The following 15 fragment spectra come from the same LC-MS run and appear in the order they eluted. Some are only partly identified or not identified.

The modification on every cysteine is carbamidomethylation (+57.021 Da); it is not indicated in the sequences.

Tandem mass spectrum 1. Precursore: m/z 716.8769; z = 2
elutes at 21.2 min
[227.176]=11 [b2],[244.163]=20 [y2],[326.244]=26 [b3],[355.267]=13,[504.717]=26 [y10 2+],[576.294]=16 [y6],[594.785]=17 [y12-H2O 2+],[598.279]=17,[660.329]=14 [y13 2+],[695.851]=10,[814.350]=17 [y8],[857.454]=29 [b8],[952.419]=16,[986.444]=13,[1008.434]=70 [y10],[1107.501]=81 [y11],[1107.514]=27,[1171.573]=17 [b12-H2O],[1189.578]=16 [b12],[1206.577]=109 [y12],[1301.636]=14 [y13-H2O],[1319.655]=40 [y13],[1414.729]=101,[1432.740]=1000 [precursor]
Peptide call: IIVVGHTDTSGSPK and a sodium ion in place of a proton (+21.982 Da), position not fixed by the fragments, probability 90%
Organism: Caulobacter vibrioides
Precursor neutral mass: 1431.739 Da

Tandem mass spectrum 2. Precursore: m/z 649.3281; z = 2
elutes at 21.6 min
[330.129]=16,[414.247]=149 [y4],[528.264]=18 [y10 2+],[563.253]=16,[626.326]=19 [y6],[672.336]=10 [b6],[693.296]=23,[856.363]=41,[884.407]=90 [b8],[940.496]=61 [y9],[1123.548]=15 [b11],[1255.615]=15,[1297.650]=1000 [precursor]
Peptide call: LEDGTRPDPAAR, probability 90%
Mods: none
Molecular formula: C53H88N18O20
Calculated mass: 1296.6422 Da
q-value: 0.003
Organism: Caulobacter vibrioides
Precursor neutral mass: 1296.642 Da
Specificity: one end was not made by the enzyme
Residues the ladder does not order: L1-E2, G4-R6, P7-D8, P9-A11

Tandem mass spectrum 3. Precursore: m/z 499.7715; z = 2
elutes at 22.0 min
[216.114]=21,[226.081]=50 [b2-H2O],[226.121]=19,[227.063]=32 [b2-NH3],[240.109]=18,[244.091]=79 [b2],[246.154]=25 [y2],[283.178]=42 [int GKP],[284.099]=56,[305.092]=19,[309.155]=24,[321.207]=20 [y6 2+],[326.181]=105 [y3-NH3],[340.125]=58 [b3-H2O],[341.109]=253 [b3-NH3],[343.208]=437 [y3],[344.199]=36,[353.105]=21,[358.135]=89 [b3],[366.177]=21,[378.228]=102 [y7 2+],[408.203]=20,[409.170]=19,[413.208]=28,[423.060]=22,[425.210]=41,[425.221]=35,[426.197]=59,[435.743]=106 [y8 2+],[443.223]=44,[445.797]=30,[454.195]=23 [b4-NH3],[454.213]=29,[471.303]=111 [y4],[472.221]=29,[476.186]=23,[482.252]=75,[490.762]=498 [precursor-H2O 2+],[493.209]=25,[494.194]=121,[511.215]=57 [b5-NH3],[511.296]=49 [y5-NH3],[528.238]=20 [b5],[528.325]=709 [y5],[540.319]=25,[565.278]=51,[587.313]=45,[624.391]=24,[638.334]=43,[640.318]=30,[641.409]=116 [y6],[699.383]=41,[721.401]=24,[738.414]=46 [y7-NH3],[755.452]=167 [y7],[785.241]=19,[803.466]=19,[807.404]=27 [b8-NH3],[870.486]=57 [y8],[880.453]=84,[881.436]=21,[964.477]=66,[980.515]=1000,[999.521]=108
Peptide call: QDNLGKPAR, probability 99%
Mods: none
Molecular formula: C41H71N15O14
Calculated mass: 997.5305 Da
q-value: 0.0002
Organism: Caulobacter vibrioides
Precursor neutral mass: 997.528 Da
Specificity: one end was not made by the enzyme
Residues the ladder does not order: A8-R9

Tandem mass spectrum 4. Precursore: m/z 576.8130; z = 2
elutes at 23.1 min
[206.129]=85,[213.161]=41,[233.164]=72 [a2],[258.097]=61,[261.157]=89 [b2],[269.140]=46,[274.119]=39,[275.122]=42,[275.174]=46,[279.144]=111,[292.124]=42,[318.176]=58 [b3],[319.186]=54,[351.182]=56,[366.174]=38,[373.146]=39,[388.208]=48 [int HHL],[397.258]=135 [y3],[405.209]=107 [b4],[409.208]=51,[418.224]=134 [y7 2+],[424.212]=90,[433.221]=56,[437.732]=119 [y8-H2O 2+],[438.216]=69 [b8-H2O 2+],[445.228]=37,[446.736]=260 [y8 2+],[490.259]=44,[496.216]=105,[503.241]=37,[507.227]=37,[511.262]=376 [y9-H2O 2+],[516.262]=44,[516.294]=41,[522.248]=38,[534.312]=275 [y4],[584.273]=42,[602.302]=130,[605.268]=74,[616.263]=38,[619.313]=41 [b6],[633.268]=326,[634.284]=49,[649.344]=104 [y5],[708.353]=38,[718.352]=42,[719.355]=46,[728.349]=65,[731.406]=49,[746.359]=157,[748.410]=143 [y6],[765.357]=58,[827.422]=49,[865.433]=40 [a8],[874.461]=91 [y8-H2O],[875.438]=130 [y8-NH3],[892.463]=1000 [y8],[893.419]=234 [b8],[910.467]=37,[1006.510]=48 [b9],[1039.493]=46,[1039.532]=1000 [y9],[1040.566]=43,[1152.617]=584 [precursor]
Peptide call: LFGSVDHHLK, probability 99%
Mods: none
Molecular formula: C53H81N15O14
Calculated mass: 1151.6087 Da
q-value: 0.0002
Organism: Caulobacter vibrioides
Precursor neutral mass: 1151.611 Da
Specificity: one end was not made by the enzyme
Residues the ladder does not order: none

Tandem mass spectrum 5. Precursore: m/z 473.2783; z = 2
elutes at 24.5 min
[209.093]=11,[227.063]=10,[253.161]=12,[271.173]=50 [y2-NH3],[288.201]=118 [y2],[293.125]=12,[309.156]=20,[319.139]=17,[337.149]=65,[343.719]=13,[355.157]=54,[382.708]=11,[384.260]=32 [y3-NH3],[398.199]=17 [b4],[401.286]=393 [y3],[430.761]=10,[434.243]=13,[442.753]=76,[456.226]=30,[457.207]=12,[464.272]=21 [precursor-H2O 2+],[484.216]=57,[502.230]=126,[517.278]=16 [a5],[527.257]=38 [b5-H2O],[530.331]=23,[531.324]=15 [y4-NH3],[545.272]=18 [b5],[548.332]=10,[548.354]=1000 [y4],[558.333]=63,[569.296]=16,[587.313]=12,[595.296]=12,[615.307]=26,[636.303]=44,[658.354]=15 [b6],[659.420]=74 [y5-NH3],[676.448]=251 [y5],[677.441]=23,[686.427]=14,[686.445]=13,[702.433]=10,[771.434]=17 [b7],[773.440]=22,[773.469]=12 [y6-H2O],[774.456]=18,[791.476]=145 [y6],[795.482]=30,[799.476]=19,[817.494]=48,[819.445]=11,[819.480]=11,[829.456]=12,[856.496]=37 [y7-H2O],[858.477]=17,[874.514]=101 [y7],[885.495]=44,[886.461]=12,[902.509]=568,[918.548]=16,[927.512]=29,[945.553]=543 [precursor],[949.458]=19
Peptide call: AT(-h2o)DKFIIR, probability 90%
Mods: dehydration on T2
Molecular formula: C44H72N12O11
Calculated mass: 944.5444 Da
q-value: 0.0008
Organism: Caulobacter vibrioides
Precursor neutral mass: 944.542 Da
Residues the ladder does not order: none

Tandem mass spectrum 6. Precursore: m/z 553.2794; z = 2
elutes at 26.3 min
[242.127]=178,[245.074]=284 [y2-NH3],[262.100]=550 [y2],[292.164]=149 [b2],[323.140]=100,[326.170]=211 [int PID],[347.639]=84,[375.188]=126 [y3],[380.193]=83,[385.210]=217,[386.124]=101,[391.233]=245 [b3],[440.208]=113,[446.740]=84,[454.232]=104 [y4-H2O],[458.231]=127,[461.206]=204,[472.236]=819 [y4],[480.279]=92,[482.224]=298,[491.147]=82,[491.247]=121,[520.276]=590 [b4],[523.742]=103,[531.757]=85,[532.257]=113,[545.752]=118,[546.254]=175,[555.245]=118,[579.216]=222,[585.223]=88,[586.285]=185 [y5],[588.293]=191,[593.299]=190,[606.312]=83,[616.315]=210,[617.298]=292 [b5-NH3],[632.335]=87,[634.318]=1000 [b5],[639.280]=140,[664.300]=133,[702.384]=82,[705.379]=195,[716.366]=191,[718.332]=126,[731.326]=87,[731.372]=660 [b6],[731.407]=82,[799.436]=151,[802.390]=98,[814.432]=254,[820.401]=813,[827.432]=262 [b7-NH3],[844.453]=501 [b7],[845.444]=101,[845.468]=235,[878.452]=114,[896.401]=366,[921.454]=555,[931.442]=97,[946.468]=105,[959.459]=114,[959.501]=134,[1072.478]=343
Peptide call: YKVENPIDQ, probability 99%
Mods: none
Molecular formula: C49H76N12O17
Calculated mass: 1104.5451 Da
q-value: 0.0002
Organism: Caulobacter vibrioides
Precursor neutral mass: 1104.544 Da
Specificity: one end was not made by the enzyme
Residues the ladder does not order: Y1-K2, D8-Q9

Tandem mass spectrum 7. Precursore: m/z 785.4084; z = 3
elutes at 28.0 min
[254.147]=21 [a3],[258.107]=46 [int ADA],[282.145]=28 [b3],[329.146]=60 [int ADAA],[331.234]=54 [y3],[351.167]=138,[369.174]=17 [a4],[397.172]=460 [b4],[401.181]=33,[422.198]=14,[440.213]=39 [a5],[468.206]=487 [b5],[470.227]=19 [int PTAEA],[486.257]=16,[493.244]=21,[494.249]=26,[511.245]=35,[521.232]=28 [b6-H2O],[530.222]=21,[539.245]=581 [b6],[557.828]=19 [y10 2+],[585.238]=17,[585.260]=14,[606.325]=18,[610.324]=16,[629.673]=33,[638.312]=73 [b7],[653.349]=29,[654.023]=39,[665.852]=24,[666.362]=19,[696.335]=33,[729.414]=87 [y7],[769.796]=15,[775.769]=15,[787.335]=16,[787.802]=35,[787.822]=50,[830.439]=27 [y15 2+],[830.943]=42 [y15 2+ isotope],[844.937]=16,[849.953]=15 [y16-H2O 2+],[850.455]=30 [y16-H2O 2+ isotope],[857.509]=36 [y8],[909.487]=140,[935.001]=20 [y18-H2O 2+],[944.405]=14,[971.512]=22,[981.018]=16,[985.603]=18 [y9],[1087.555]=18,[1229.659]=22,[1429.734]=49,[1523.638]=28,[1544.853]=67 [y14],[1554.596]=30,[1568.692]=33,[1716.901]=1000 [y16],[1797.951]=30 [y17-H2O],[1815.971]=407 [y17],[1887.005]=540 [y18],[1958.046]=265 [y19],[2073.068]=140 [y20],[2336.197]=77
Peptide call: (pyro)-EVADAAVGDTITDEKKPTAEALK, probability 75%; something unlisted, probability 25%
Precursor neutral mass: 2353.203 Da

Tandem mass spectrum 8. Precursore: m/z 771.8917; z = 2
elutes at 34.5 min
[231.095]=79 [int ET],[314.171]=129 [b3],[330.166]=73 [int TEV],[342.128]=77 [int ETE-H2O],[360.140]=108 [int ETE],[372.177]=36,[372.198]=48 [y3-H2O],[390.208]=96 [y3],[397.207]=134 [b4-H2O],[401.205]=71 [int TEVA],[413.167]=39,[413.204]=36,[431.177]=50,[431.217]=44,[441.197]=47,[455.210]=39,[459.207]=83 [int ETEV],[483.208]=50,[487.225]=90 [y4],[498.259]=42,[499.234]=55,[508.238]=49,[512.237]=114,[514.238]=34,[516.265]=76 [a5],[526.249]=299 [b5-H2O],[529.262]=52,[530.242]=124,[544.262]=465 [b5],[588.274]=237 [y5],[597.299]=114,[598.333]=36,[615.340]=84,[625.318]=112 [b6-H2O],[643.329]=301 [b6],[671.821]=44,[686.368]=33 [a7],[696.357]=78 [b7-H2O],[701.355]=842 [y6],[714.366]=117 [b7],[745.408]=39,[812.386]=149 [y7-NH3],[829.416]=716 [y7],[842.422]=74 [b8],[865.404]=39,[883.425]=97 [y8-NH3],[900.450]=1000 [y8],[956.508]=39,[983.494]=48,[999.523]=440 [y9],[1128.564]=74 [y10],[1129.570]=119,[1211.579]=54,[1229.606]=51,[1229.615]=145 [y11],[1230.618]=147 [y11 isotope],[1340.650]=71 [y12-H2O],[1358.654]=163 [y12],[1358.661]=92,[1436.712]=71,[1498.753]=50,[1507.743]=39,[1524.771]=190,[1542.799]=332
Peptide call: ALETEVAQLTD(-h2o)QSR, probability 60%; ALETEVAQLTDQS(-h2o)R, probability 20%; ALETEVAQLT(-h2o)DQSR, probability 5%
Same sequence; the site is what is uncertain.
Organism: Caulobacter vibrioides
Precursor neutral mass: 1541.769 Da

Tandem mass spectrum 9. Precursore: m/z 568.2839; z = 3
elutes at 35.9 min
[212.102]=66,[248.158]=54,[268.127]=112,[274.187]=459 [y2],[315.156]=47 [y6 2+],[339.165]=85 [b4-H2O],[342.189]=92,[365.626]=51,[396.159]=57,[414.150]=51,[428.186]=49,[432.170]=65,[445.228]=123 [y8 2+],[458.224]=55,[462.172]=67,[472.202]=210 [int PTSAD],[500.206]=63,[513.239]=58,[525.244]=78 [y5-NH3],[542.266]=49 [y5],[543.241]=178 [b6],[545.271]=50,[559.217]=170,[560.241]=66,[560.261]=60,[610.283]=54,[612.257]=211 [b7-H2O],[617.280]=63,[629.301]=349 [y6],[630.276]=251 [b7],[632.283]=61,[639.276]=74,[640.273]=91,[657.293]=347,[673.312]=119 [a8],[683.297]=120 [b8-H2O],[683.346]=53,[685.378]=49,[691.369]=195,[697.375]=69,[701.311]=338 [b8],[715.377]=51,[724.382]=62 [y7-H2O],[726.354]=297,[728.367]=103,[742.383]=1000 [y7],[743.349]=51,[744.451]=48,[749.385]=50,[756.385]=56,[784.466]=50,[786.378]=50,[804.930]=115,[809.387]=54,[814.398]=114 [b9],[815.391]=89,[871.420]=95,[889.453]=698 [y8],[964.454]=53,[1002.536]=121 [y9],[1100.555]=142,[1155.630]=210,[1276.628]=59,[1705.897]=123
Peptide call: APTSADSALFLSNGD(-h2o)VR, probability 85%; something unlisted, probability 15%
Mods: dehydration on D15
Molecular formula: C73H115N21O26
Calculated mass: 1701.8322 Da
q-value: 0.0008
Organism: Caulobacter vibrioides
Precursor neutral mass: 1701.830 Da
Residues the ladder does not order: A1-D6, N13-D15, V16-R17

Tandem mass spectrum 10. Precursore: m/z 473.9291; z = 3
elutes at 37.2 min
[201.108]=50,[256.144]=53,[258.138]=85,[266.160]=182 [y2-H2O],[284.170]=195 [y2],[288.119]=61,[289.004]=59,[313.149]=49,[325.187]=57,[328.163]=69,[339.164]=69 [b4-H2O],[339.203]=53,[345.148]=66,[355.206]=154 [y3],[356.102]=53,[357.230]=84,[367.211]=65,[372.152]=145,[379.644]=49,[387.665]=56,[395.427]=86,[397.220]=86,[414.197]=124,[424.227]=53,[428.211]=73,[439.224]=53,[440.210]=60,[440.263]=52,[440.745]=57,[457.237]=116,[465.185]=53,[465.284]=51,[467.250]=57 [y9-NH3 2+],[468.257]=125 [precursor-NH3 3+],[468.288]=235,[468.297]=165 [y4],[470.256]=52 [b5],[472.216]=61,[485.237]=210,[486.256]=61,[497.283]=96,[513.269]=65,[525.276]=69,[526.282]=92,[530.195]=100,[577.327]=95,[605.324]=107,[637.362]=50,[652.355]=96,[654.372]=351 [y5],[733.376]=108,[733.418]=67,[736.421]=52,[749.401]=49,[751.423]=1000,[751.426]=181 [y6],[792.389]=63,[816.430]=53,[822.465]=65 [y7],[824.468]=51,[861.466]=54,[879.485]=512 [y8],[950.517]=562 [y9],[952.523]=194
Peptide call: AIGDIAGAPWLAHK, probability 99%
Mods: none
Molecular formula: C66H102N18O17
Calculated mass: 1418.7670 Da
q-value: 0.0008
Organism: Caulobacter vibrioides
Precursor neutral mass: 1418.765 Da
Specificity: one end was not made by the enzyme
Residues the ladder does not order: A1-I5, H13-K14

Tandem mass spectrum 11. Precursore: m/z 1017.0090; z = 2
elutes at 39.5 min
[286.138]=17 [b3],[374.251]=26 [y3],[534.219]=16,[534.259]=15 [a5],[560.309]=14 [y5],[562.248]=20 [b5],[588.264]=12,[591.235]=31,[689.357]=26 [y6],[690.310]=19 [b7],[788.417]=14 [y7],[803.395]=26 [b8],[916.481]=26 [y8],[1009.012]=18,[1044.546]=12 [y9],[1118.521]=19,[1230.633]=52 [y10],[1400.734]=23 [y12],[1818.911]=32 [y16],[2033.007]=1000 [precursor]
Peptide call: VDAEFAGIWQQVEADKAR, probability 99%
Mods: none
Molecular formula: C90H137N25O29
Calculated mass: 2032.0014 Da
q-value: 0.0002
Organism: Caulobacter vibrioides
Precursor neutral mass: 2032.003 Da
Specificity: one end was not made by the enzyme
Residues the ladder does not order: V1-D2, E4-F5, A14-D15, K16-R18

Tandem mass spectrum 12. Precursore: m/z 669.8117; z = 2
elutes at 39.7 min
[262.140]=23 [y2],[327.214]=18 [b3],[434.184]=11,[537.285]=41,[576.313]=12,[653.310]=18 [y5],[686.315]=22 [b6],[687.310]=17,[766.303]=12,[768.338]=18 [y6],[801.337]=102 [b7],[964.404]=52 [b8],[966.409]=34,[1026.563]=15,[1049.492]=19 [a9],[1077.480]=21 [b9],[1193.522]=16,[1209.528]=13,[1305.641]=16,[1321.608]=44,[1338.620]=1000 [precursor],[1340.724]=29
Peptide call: VAREDDDYLDK, probability 99%
Mods: none
Molecular formula: C56H87N15O23
Calculated mass: 1337.6099 Da
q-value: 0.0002
Organism: Caulobacter vibrioides
Precursor neutral mass: 1337.609 Da
Specificity: one end was not made by the enzyme
Residues the ladder does not order: V1-R3, E4-D5, D10-K11

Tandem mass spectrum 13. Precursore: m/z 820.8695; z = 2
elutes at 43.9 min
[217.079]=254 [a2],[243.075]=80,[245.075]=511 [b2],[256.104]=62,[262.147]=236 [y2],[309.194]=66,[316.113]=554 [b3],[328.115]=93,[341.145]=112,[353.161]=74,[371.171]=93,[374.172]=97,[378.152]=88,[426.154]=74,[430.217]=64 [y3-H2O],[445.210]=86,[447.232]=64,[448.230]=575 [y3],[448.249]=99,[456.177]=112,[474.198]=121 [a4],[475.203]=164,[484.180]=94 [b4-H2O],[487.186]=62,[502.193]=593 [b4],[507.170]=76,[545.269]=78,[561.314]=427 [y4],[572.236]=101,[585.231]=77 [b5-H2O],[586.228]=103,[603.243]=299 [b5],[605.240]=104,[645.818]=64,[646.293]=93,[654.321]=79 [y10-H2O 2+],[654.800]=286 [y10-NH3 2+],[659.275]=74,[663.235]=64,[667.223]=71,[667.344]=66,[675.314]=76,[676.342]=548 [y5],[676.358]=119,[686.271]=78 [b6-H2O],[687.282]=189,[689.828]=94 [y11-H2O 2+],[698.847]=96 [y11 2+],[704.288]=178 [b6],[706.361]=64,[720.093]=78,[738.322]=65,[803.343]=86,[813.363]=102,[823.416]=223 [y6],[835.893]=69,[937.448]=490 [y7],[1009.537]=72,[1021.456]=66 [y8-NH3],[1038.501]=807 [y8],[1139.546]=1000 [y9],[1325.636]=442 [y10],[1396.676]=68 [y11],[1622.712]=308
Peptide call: DEAWTTNFDIWSR, probability 99%
Mods: none
Molecular formula: C74H101N19O24
Calculated mass: 1639.7267 Da
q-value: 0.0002
Organism: Caulobacter vibrioides
Precursor neutral mass: 1639.724 Da
Residues the ladder does not order: D1-E2, S12-R13

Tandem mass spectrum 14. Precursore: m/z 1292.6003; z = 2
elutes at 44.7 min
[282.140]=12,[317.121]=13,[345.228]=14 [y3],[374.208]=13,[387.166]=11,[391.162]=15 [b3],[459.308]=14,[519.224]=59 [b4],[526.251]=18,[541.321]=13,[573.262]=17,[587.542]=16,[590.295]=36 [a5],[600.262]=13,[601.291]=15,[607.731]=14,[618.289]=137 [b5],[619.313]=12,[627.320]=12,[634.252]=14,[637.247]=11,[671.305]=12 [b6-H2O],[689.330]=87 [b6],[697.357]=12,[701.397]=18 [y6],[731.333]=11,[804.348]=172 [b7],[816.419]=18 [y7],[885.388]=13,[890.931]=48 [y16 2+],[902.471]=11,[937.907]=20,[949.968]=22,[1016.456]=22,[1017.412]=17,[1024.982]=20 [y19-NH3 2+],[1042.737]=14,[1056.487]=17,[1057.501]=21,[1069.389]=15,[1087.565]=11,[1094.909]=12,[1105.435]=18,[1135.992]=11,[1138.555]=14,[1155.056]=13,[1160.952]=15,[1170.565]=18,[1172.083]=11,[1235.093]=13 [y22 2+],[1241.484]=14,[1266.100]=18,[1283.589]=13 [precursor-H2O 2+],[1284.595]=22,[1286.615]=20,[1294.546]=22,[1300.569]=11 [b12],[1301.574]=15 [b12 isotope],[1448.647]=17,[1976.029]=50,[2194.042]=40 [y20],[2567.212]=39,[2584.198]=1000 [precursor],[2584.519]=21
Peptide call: DQFQVADPN(deam)GQVFSSFDNEIGLR, probability 65%; DQFQVADPNGQ(deam)VFSSFDNEIGLR, probability 10%; something unlisted, probability 25%
Same sequence; the site is what is uncertain.
Precursor neutral mass: 2583.186 Da

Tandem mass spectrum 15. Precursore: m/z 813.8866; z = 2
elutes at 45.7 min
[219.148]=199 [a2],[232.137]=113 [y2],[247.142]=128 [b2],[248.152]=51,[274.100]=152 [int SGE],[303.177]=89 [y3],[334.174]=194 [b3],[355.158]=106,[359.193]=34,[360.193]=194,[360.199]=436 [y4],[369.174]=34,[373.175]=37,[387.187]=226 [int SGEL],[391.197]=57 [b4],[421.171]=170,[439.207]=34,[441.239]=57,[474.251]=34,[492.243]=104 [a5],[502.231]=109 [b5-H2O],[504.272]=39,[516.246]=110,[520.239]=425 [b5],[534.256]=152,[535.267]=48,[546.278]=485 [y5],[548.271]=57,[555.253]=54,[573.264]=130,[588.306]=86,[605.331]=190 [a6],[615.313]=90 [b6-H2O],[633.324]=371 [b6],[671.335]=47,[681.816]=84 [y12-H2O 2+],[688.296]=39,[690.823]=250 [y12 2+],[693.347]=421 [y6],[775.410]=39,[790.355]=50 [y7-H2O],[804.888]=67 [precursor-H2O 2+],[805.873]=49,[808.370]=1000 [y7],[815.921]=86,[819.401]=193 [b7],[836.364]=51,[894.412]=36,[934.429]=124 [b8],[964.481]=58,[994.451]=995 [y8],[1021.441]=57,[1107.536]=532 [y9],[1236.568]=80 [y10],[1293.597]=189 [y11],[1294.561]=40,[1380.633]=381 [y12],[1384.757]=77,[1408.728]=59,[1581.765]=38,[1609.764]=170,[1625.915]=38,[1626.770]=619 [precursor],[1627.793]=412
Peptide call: FVSGELWDFWGAGR, probability 99%
Mods: none
Molecular formula: C78H103N19O20
Calculated mass: 1625.7627 Da
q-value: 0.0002
Organism: Caulobacter vibrioides
Precursor neutral mass: 1625.759 Da
Specificity: one end was not made by the enzyme
Residues the ladder does not order: F1-V2, G13-R14

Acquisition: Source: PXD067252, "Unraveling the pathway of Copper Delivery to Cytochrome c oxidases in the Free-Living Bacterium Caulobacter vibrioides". The material is from Caulobacter vibrioides NA1000. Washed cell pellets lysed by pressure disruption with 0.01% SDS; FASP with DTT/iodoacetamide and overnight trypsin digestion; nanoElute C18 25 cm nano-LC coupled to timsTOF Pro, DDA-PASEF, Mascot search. Conditions of this sample: strain: NA1000; material: whole cells. Enzyme used for proteolysis: trypsin. Instrument = timsTOF Pro.